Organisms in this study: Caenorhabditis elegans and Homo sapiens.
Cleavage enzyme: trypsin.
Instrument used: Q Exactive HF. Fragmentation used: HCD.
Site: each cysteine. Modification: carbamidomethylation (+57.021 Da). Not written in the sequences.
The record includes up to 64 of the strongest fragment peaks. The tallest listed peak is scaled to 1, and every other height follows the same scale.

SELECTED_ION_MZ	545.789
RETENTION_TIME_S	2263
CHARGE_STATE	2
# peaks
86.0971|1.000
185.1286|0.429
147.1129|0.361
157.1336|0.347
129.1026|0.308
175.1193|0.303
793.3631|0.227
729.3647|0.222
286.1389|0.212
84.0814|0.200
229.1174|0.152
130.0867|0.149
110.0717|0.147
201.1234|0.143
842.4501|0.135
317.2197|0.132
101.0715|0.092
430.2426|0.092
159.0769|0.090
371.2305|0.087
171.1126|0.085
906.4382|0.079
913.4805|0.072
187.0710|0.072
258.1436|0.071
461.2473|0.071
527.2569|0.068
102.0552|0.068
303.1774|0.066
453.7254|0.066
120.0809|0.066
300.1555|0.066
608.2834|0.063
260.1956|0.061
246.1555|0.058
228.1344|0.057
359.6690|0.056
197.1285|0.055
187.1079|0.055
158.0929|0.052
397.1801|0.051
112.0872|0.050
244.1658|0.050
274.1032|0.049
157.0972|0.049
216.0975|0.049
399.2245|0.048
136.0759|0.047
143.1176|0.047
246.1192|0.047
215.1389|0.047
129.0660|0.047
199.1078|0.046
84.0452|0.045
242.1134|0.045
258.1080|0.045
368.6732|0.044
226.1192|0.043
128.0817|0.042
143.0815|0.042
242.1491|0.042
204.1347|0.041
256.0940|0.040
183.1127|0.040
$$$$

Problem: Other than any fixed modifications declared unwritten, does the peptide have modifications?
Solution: Yes. The peptide carries the following: oxidation on M6.

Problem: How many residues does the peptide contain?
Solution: The peptide is 10 residues long.

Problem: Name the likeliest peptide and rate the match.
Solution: IALGQM(ox)NTAR (99%)

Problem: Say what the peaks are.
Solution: Imm-Q-NH3 (84.0452) | Imm-L/I (86.0971) | Imm-Q (101.0715) | Imm-R-NH3 (112.0872) | a2 (157.1336) | y1-NH3 (158.0929) | y1 (175.1193) | b2 (185.1286) | internal ALG (242.1491) | y2 (246.1555) | y6-H2O^2+ (359.6690) | y6^2+ (368.6732) | y7^2+ (397.1801) | y8^2+ (453.7254) | y4 (461.2473) | y5 (608.2834) | y7-CH4SO (729.3647) | y7 (793.3631) | y8-CH4SO (842.4501) | y8 (906.4382) | y9-CH4SO (913.4805)

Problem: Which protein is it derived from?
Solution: Nucleolar GTP-binding protein 1 (nog-1, O44411, Caenorhabditis elegans), residues 95 to 104.